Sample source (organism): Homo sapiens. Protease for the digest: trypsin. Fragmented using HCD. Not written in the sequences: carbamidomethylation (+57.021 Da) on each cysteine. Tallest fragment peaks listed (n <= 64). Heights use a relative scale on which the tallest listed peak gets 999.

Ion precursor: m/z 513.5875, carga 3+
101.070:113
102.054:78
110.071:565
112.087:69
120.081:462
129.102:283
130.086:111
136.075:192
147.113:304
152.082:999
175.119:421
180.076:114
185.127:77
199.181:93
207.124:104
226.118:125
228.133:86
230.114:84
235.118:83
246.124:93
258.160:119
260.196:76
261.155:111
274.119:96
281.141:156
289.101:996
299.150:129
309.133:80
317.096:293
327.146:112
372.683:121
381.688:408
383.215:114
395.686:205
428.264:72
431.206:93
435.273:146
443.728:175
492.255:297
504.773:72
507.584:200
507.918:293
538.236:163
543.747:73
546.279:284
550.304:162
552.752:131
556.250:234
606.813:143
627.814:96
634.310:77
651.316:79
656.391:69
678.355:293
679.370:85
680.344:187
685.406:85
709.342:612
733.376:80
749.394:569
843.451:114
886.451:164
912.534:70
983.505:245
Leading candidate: (+42.01)-HFTQPHAQDFLR 99%
Modified residues: acetylation on the N-terminus
Calculated monoisotopic mass: 1537.7426 Da
Mass error: -1.3 ppm
Share of listed intensity explained: 56%
Bond coverage: 9 of 11
Protein: Malonate--CoA ligase ACSF3, mitochondrial (ACSF3, Q4G176)
Residues: 307-318
Protein's organism: Homo sapiens
Precursor neutral mass: 1537.741 Da
Peak annotations:
a1+	152.082
y6+	749.394
Imm-H	110.071
Imm-F	120.081
y1+	175.119
y8++	492.255
prec-NH3+++	507.918
y5+	678.355
y8+	983.505
b4+	556.250
b6++	395.686
prec-H2O+++	507.584
y11++	680.344
y7++	443.728
y7+	886.451
b4-H2O+	538.236
y4+	550.304
y3+	435.273
y10++	606.813
b9++	552.752
a2+	299.150
QP internal	226.118
b1+	180.076
Imm-Q	101.070
b2+	327.146
PH-CO internal	207.124
b7++	431.206
TQ internal	230.114
PH internal	235.118
b2-H2O+	309.133
b9-H2O++	543.747
Imm-R-NH3	112.087